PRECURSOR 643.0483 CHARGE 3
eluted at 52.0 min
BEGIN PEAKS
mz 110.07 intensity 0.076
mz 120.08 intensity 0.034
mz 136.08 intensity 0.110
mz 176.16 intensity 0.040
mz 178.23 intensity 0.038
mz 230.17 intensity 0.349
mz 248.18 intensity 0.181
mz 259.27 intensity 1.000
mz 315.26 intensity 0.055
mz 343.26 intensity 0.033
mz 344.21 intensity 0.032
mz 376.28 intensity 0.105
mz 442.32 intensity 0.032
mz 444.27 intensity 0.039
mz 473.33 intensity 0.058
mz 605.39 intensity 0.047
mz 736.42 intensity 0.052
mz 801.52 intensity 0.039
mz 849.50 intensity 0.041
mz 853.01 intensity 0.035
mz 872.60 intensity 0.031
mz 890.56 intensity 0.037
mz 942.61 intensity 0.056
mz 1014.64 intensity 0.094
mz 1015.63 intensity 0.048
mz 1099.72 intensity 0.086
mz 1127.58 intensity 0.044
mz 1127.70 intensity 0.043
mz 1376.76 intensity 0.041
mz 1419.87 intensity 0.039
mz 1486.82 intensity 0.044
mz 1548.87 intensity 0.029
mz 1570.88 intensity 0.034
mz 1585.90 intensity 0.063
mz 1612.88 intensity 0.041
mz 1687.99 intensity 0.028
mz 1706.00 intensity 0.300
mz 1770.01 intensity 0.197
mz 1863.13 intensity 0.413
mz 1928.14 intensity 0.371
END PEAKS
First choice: [TMT6plex]-VDK[TMT6plex]VNIM[Oxidation]NYK[TMT6plex] (0.90)
Formula: C78[13C]12H150N17[15N]3O23S; Explained intensity: 20%; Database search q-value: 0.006; Observed mass: 1926.123 Da
What each peak is:
376.28: y1
444.27: b2
801.52: b3
1014.64: b5
736.42: y4-CH4SO
849.50: y5-CH4SO
1419.87: y8-CH4SO
136.08: imm(Y)
230.17: intact tag

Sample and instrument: The sample originates from Bacillus subtilis PY79. Experimental condition: strain: PY79; material: mature spores; extract: high pH reversed-phase peptide fraction; fraction: 6. Protein digestion was performed with trypsin. The measurements were made on Orbitrap Fusion.